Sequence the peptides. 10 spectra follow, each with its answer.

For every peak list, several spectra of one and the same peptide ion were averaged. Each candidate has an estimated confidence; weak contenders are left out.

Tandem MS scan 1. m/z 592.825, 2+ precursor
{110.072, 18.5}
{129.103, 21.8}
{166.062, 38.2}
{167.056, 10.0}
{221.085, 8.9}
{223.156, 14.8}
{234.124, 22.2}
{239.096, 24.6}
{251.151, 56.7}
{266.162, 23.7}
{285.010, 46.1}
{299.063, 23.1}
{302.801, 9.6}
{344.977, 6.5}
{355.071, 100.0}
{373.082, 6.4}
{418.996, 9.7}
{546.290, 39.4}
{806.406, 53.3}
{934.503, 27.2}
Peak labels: 546.290 is y5; 806.406 is y7; 934.503 is y8; 251.151 is b2; 129.103 is y1-H2O; 223.156 is a2; 110.072 is imm. H
Interpretation: IHKPYPTNSK
Est. probability: 90%
Alternative assignments: none found
Mods: none; Calculated mass: 1183.6350 Da; Matched intensity: 41%

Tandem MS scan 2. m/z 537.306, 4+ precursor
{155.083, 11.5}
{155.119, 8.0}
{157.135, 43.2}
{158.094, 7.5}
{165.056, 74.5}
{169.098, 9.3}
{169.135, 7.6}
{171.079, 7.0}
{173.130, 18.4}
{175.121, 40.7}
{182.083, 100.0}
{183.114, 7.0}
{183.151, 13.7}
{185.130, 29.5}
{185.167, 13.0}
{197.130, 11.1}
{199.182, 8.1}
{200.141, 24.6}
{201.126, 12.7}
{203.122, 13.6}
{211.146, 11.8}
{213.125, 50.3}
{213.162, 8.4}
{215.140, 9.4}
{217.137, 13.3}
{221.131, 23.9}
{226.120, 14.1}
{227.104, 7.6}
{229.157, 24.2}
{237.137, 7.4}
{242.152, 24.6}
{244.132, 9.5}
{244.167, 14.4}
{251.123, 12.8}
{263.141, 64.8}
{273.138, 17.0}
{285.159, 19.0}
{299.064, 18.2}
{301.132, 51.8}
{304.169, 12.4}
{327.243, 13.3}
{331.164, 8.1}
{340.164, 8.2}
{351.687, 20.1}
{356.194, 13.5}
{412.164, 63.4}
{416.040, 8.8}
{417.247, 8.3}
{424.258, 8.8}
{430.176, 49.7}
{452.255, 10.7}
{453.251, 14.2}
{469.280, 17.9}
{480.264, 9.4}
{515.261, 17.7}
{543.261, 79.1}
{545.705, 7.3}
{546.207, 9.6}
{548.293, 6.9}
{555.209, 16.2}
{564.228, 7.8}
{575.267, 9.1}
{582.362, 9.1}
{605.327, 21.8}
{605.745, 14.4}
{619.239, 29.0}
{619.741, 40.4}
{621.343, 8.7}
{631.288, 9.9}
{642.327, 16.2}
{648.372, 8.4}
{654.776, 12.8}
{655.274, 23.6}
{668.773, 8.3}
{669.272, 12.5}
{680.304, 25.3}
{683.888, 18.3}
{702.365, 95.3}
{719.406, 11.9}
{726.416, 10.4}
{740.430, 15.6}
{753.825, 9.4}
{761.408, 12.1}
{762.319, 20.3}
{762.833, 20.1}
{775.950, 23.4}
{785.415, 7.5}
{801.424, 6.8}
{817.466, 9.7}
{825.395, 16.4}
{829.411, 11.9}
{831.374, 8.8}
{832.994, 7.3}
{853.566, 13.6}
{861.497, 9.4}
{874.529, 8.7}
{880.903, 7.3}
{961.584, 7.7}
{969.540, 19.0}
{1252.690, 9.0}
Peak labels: 182.083 is y1; 185.130 is b2; 242.152 is b3; 469.280 is b5; 582.362 is b6; 683.888 is b13(2+); 740.430 is b14(2+); 775.950 is b15(2+); 452.255 is b5-NH3; 157.135 is a2
Interpretation: IAGINIPDHKHAVIALTSIY
Est. probability: 90%
Alternative assignments: none found
Mods: none; Calculated mass: 2145.1946 Da; Matched intensity: 15%; From protein: Small ribosomal subunit protein uS13 (rpsM, P0A7S9)

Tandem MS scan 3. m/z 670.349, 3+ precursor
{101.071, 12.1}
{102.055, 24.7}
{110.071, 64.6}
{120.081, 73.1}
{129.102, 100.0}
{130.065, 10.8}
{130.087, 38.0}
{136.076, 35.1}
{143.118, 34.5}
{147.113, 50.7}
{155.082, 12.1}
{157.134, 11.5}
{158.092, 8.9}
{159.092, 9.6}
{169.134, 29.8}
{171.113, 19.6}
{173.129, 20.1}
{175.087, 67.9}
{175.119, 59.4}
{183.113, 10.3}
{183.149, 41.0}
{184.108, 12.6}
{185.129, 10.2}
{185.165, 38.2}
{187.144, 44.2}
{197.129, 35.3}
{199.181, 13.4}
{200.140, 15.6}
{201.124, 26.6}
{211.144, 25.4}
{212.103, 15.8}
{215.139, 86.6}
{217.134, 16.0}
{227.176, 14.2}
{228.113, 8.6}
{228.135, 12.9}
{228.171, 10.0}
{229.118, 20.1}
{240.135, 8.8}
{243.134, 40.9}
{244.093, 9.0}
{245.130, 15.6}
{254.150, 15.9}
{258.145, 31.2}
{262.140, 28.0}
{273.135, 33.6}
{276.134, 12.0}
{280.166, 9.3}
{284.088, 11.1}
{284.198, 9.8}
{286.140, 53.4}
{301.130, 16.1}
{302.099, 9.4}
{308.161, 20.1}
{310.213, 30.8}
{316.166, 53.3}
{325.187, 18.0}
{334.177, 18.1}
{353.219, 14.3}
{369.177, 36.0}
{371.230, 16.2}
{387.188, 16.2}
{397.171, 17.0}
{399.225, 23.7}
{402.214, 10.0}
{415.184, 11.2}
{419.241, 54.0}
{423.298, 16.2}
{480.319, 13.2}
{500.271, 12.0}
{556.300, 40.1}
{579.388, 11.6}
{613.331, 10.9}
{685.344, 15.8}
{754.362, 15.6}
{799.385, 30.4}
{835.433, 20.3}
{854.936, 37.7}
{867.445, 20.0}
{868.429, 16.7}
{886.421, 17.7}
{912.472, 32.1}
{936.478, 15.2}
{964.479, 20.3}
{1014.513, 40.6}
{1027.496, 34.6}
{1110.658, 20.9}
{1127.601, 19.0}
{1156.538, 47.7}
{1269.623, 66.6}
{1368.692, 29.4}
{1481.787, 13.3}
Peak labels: 175.119 is y1; 419.241 is y3; 556.300 is y4; 685.344 is y5; 799.385 is y6; 912.472 is y7; 1027.496 is y8; 1156.538 is y9; 1269.623 is y10; 1368.692 is y11; 1481.787 is y12; 243.134 is b2; 415.184 is b4; 158.092 is y1-NH3; 402.214 is y3-NH3; 397.171 is b4-H2O; 835.433 is b15-H2O(2+); 215.139 is a2; 387.188 is a4; 284.088 is EN(+0.98)G-H2O internal; 284.198 is GIL internal; 286.140 is N(+0.98)GI internal; 302.099 is EN(+0.98)G internal; 399.225 is N(+0.98)GIL internal; 102.055 is imm. E; 110.071 is imm. H; 120.081 is imm. F
Interpretation: IEN(+0.98)GILVLEDINEHPFR
Est. probability: 99%
Alternative assignments: none found
Mods: deamidation on N3; Calculated mass: 2008.0266 Da; Matched intensity: 38%; From protein: Murein tetrapeptide carboxypeptidase (ldcA, P76008)

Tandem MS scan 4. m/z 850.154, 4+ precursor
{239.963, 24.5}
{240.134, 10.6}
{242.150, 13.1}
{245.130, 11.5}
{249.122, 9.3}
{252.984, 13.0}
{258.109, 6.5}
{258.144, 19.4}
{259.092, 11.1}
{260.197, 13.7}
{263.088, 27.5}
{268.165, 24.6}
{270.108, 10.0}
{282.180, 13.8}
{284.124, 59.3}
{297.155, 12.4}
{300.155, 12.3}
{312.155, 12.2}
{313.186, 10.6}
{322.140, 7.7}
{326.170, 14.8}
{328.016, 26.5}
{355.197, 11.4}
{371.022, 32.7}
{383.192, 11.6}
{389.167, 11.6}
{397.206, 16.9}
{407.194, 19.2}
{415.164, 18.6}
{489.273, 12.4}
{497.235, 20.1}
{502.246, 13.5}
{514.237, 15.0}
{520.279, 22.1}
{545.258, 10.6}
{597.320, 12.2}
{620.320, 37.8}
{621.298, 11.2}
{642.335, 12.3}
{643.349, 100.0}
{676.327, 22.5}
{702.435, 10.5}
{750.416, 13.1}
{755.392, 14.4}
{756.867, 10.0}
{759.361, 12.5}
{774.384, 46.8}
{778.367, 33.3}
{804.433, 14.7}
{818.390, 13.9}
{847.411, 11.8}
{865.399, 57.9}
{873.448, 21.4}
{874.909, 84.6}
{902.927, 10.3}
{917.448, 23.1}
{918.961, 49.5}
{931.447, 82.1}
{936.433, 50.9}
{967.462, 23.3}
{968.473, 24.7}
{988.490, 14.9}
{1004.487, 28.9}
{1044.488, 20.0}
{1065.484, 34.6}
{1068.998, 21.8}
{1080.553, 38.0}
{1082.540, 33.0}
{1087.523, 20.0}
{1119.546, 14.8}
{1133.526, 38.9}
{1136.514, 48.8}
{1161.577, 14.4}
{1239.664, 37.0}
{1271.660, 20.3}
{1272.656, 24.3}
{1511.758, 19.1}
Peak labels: 407.194 is y3; 520.279 is y4; 778.367 is y6; 865.399 is y7; 936.433 is y8; 1065.484 is y9; 1136.514 is y10; 282.180 is b3; 397.206 is b4; 874.909 is b15(2+); 931.447 is b16(2+); 258.144 is y2-H2O; 1087.523 is b19-NH3(2+); 284.124 is PAD internal; 415.164 is PADM internal; 514.237 is PADMV internal
Interpretation: IPADMVELANEWHQNLIESAAEASEELMEK
Est. probability: 90%
Alternative assignments: none found
Mods: none; Calculated mass: 3396.5854 Da; Matched intensity: 33%; From protein: Elongation factor G (fusA, P0A6M8)

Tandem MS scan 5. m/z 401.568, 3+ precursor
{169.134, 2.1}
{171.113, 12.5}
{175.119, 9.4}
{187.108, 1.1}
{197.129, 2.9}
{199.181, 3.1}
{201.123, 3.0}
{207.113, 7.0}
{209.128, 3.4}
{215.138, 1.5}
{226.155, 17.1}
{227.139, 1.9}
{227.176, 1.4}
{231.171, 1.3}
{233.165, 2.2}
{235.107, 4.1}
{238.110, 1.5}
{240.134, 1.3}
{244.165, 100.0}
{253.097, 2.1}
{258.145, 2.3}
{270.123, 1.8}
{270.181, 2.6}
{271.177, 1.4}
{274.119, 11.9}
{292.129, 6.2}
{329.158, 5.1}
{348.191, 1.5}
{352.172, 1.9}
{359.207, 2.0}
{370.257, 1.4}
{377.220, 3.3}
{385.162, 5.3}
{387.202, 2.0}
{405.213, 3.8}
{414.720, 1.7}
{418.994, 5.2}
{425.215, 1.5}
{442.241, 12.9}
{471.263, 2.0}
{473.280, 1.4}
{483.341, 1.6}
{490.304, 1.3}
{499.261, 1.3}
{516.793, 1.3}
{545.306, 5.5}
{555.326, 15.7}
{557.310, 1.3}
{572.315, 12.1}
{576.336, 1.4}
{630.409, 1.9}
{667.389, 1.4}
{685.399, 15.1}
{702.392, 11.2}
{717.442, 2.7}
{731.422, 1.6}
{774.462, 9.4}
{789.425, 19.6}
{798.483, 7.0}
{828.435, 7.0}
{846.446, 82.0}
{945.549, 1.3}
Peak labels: 244.165 is y2; 572.315 is y5; 685.399 is y6; 798.483 is y7; 945.549 is y8; 473.280 is y8(2+); 516.793 is y9(2+); 545.306 is y10(2+); 171.113 is b2; 258.145 is b3; 405.213 is b4; 226.155 is y2-H2O; 227.139 is y2-NH3; 667.389 is y6-H2O; 240.134 is b3-H2O; 387.202 is b4-H2O; 471.263 is b9-H2O(2+); 377.220 is a4; 274.119 is GSF-H2O internal; 292.129 is GSF internal; 329.158 is GRD internal; 348.191 is SFL internal; 442.241 is LGRD internal
Interpretation: IGSFLLGRDPK
Est. probability: 99%
Alternative assignments: none found
Mods: none; Calculated mass: 1201.6819 Da; Matched intensity: 50%; From protein: Tryptophanase (tnaA, P0A853)

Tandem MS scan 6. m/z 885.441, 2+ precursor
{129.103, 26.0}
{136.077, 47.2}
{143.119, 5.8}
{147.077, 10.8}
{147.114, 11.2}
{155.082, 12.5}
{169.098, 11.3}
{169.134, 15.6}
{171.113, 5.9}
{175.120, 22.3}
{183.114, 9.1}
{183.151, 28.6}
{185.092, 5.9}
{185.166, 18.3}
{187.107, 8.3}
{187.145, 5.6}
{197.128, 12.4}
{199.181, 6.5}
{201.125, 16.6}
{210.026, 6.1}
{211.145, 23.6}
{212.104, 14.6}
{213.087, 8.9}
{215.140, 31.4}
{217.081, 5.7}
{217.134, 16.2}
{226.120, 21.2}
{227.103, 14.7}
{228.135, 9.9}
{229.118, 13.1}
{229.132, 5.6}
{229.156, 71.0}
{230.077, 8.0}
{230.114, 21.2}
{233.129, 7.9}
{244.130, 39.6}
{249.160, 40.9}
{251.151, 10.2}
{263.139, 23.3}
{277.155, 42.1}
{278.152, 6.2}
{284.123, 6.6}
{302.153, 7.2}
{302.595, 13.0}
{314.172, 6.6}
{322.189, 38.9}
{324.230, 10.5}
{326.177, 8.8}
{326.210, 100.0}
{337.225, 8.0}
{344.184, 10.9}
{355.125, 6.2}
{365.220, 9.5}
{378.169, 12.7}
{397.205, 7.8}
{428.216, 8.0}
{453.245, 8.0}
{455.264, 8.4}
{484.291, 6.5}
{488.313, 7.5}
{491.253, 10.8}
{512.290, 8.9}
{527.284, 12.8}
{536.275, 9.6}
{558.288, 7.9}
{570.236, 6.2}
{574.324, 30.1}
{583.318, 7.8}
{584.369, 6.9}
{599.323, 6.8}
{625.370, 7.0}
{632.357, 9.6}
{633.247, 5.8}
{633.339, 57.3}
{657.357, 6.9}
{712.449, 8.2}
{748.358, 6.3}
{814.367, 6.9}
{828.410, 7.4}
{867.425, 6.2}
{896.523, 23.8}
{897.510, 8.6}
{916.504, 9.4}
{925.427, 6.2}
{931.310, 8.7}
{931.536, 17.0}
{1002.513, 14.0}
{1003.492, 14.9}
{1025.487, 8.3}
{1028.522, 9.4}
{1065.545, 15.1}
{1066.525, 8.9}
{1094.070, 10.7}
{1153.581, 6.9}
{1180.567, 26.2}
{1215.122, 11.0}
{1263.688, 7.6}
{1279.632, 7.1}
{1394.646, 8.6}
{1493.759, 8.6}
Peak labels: 175.120 is y1; 322.189 is y2; 536.275 is y4; 633.339 is y5; 748.358 is y6; 1065.545 is y9; 1180.567 is y10; 1279.632 is y11; 1394.646 is y12; 277.155 is b2; 491.253 is b4; 249.160 is a2; 314.172 is VDV internal; 326.177 is LDP internal; 378.169 is YVD internal; 136.077 is imm. Y
Interpretation: IYVDVN(+0.98)GFLDPVDFR
Est. probability: 99%
Alternative assignments: none found
Mods: deamidation on N6; Calculated mass: 1768.8672 Da; Matched intensity: 25%

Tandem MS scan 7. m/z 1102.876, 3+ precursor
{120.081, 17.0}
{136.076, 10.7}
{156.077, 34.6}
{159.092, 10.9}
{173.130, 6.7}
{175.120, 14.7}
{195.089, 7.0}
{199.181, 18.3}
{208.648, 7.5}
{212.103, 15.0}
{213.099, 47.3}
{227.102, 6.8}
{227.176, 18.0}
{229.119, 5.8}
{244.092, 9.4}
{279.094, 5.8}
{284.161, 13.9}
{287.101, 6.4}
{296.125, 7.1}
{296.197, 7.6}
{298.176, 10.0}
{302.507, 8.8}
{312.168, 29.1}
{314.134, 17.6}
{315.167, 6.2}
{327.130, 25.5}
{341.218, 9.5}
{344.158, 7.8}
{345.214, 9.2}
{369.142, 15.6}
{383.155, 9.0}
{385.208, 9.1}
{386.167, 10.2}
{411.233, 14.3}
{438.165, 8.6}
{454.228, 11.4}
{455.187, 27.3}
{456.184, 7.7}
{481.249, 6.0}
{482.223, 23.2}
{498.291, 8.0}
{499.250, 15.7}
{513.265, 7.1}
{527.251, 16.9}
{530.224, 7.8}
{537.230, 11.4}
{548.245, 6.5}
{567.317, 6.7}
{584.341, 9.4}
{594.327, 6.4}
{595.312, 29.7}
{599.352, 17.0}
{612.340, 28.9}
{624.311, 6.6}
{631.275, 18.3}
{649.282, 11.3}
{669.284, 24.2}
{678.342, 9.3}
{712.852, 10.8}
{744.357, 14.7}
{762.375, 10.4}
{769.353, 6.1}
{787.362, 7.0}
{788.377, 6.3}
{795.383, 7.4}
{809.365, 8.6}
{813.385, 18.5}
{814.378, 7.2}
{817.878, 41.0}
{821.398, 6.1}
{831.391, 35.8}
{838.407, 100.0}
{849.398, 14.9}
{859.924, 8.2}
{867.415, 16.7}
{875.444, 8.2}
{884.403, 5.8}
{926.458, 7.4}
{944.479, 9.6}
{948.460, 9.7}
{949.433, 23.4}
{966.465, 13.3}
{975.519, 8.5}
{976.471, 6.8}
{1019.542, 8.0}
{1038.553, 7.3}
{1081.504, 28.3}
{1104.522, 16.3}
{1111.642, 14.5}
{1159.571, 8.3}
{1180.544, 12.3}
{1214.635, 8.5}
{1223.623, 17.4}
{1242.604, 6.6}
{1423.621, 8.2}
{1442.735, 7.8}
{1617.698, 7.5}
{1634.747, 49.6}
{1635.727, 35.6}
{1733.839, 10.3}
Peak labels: 156.077 is y1; 213.099 is y2; 312.168 is y3; 411.233 is y4; 966.465 is y9; 1081.504 is y10; 1180.544 is y11; 1423.621 is y13; 769.353 is y14(2+); 1634.747 is y15; 817.878 is y15(2+); 1733.839 is y16; 867.415 is y16(2+); 227.176 is b2; 341.218 is b3; 513.265 is b5; 612.340 is b6; 1159.571 is b11; 195.089 is y2-H2O; 948.460 is y9-H2O; 949.433 is y9-NH3; 1617.698 is y15-NH3; 809.365 is y15-NH3(2+); 594.327 is b6-H2O; 595.312 is b6-NH3; 821.398 is b8-NH3; 1242.604 is b12-H2O; 1442.735 is b14-H2O; 199.181 is a2; 584.341 is a6; 212.103 is PN internal; 227.102 is PE internal; 244.092 is DQ internal; 287.101 is NN(+0.98)G internal; 296.125 is PES-H2O internal; 314.134 is PES internal; 315.167 is SQV internal; 327.130 is PND internal; 386.167 is NN(+0.98)GV internal; 455.187 is PNDQ internal; 527.251 is PDSQV internal; 548.245 is PESSF internal; 649.282 is PESSFT internal; 669.284 is PNDQVD internal; 120.081 is imm. F; 456.184 is PNDQ internal M+1; 1635.727 is y15 M+1
Interpretation: IINN(+0.98)GVPESSFTLSIVPNDQVDQPDSQVVGH
Est. probability: 95%
Alternative assignments: none found
Mods: deamidation on N4; Calculated mass: 3305.6052 Da; Matched intensity: 54%; From protein: Uncharacterized protein YnfD (ynfD, P76172)

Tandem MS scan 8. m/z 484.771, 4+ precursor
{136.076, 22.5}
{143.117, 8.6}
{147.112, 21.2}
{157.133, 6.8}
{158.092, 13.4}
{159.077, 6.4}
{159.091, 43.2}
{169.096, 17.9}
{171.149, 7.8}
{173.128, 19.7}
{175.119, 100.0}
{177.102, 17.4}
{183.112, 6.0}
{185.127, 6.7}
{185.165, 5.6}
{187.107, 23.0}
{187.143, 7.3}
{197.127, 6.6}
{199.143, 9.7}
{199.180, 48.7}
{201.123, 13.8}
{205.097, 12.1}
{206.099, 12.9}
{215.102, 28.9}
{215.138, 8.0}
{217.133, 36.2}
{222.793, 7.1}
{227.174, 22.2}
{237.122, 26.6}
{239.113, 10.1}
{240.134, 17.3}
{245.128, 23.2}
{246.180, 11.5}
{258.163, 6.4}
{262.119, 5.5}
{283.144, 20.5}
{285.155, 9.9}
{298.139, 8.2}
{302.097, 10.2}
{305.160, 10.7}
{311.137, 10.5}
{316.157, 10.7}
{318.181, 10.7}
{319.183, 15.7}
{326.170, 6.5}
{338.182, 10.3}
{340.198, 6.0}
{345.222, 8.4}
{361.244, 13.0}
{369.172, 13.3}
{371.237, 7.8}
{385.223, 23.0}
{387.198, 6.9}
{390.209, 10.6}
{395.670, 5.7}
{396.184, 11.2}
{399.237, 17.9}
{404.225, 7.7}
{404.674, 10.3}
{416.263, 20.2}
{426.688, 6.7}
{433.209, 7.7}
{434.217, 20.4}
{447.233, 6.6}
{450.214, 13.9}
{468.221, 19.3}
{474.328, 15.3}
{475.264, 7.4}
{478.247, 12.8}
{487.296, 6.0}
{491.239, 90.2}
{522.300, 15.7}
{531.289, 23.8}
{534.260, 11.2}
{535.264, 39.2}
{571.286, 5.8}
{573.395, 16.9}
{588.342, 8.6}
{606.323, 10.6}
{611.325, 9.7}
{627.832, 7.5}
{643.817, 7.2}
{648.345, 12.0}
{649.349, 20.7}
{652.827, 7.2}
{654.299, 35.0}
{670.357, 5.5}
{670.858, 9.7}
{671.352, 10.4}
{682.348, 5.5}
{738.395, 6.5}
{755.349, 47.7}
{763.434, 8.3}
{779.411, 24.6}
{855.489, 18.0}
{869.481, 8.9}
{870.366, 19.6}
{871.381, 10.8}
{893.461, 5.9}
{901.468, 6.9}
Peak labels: 175.119 is y1; 345.222 is y3; 416.263 is y4; 531.289 is y5; 606.323 is y11(2+); 670.357 is y12(2+); 447.233 is y12(3+); 227.174 is b2; 158.092 is y1-NH3; 399.237 is y4-NH3; 779.411 is b8-NH3; 199.180 is a2
Interpretation: IIAGEIQARPEQVDAAVR
Est. probability: 90%
Alternative assignments: none found
Mods: none; Calculated mass: 1935.0538 Da; Matched intensity: 19%; From protein: Protein YhgF (yhgF, P46837)

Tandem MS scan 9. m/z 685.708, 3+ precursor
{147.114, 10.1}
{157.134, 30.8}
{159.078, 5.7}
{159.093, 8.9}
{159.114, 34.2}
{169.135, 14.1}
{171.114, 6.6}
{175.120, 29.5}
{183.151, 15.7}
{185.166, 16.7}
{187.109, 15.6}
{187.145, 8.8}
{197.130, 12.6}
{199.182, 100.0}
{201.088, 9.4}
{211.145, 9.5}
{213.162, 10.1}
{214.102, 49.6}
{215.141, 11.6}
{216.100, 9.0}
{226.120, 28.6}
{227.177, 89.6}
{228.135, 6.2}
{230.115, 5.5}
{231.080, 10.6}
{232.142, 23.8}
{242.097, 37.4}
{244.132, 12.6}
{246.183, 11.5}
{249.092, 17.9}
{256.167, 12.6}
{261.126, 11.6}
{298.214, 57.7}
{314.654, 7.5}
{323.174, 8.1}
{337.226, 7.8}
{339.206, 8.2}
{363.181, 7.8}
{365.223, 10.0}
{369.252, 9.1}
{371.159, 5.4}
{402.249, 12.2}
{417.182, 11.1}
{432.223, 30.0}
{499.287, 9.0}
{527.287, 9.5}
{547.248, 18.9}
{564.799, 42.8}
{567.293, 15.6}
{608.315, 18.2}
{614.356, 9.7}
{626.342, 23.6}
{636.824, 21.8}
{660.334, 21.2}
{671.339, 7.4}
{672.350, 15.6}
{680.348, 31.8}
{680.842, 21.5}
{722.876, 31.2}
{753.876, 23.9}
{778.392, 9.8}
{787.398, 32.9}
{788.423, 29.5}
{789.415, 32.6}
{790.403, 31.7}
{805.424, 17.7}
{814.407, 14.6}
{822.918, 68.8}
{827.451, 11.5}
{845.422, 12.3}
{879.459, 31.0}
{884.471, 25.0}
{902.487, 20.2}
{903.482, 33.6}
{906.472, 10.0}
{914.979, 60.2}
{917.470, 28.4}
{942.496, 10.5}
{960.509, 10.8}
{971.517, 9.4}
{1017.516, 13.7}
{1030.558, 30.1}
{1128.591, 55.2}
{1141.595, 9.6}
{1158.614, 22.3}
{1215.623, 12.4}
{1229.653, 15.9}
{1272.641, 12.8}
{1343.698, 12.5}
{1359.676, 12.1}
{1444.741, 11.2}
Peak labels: 175.120 is y1; 232.142 is y2; 432.223 is y4; 547.248 is y5; 660.334 is y6; 788.423 is y7; 917.470 is y8; 1030.558 is y9; 1158.614 is y10; 1229.653 is y11; 1343.698 is y12; 672.350 is y12(2+); 1444.741 is y13; 722.876 is y13(2+); 787.398 is y14(2+); 822.918 is y15(2+); 879.459 is y16(2+); 914.979 is y17(2+); 971.517 is y18(2+); 227.177 is b2; 298.214 is b3; 1141.595 is y10-NH3; 778.392 is y14-H2O(2+); 814.407 is y15-NH3(2+); 906.472 is y17-NH3(2+); 903.482 is b17-H2O(2+); 199.182 is a2; 201.088 is AE internal; 216.100 is TN internal; 256.167 is ALA internal; 369.252 is LALA internal; 499.287 is QLEK internal
Interpretation: ILALAETNAQLEKLDAEGR
Est. probability: 99%
Alternative assignments: none found
Mods: none; Calculated mass: 2054.1008 Da; Matched intensity: 48%

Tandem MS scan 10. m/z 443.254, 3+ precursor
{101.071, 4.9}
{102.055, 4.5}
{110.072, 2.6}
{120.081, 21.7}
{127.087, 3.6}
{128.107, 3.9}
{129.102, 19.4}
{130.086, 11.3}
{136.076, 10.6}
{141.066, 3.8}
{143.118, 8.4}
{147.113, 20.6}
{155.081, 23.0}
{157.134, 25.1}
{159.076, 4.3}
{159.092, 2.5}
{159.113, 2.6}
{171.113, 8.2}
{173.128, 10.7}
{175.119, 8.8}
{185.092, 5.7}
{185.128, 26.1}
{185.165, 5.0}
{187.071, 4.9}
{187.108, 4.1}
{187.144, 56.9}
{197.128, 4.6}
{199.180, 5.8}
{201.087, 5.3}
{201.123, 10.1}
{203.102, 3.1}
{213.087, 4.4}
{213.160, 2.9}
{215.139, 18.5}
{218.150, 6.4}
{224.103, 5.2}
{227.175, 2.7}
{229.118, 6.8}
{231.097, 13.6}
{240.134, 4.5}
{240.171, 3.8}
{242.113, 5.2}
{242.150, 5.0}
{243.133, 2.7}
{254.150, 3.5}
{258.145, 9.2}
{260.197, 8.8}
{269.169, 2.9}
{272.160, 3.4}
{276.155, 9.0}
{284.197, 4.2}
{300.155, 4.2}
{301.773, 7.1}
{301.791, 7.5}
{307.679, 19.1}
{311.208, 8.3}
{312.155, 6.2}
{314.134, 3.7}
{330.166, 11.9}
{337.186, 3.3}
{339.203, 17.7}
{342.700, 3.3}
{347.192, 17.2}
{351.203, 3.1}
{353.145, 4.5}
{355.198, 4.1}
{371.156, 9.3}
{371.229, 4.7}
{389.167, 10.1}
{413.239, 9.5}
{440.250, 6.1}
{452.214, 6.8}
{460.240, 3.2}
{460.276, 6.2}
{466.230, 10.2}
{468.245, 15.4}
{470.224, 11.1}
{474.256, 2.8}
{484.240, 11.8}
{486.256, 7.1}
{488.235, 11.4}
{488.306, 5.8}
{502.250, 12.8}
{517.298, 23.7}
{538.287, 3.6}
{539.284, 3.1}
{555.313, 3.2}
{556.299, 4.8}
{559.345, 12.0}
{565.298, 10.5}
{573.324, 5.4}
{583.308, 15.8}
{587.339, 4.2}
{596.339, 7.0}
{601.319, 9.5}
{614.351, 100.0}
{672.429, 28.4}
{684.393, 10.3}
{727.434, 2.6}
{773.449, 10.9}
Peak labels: 147.113 is y1; 276.155 is y2; 347.192 is y3; 460.276 is y4; 517.298 is y5; 614.351 is y6; 307.679 is y6(2+); 727.434 is y7; 171.113 is b2; 272.160 is b3; 502.250 is b5; 601.319 is b6; 129.102 is y1-H2O; 130.086 is y1-NH3; 258.145 is y2-H2O; 330.166 is y3-NH3; 596.339 is y6-H2O; 254.150 is b3-H2O; 355.198 is b4-H2O; 484.240 is b5-H2O; 583.308 is b6-H2O; 143.118 is a2; 474.256 is a5; 573.324 is a6; 242.150 is GLA internal; 339.203 is PGLA internal; 389.167 is GTTE internal; 468.245 is PGLAE internal; 102.055 is imm. E
Interpretation: IGTTEVIPGLAEK
Est. probability: 99%
Alternative assignments: none found
Mods: none; Calculated mass: 1326.7395 Da; Matched intensity: 41%; From protein: Dipeptide-binding protein (dppA, P23847)

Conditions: Sample species: Escherichia coli. Note that fragmentation was by HCD.